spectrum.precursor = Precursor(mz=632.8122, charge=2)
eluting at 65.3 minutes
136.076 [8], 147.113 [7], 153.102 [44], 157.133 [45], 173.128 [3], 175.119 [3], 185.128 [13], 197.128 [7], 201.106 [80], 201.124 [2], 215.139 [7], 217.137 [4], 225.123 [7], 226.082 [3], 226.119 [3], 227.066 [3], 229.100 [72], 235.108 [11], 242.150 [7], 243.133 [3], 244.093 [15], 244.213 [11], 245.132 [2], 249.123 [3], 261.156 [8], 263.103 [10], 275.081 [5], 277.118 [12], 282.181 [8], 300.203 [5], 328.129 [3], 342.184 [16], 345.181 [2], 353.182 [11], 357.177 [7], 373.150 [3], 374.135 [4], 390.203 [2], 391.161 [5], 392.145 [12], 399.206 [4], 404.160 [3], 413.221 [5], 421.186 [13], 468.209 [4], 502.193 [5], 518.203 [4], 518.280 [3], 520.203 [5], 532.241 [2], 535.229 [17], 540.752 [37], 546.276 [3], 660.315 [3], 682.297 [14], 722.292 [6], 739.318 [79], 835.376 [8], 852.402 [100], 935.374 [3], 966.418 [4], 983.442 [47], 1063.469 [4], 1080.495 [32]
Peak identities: y1 = 147.113, a2 = 157.133, b2 = 185.128, int. PM-CO = 201.106, int. ML-CO = 217.137, int. PM = 229.100, int. ML = 245.132, y2 = 261.156, int. NC(+57.02) = 275.081, b3 = 282.181, int. LPM = 342.184, int. PMLG = 399.206, y3-NH3 = 404.160, b4 = 413.221, y3 = 421.186, y4-NH3 = 518.203, y9-NH3++ = 532.241, y4 = 535.229, y9++ = 540.752, int. PMLGF = 546.276, int. PMLGFN = 660.315, y5 = 682.297, y6-NH3 = 722.292, y6 = 739.318, y7-NH3 = 835.376, y7 = 852.402, y8-NH3 = 966.418, y8 = 983.442, y9-NH3 = 1063.469, y9 = 1080.495
Top candidate: ALPMLGFNC(+57.02)NK
How sure: high
Modified residues: carbamidomethylation on C9
Elemental formula: C55H89N15O15S2
Explained intensity: 73%
Bonds covered: 9 of 10
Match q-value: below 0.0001
Order taken from the database: A1-L2

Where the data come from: Sample: Entamoeba histolytica HM-1:IMSS. Conditions of this sample: strain: HM-1:IMSS; material: trophozoites; genotype: empty vector (pEhEx-HA mock); treatment: DSP crosslinking; medium: BIS medium; extract: anti-HA co-immunoprecipitation eluate. The proteins were cleaved with trypsin. Spectrometer: Orbitrap Fusion Lumos.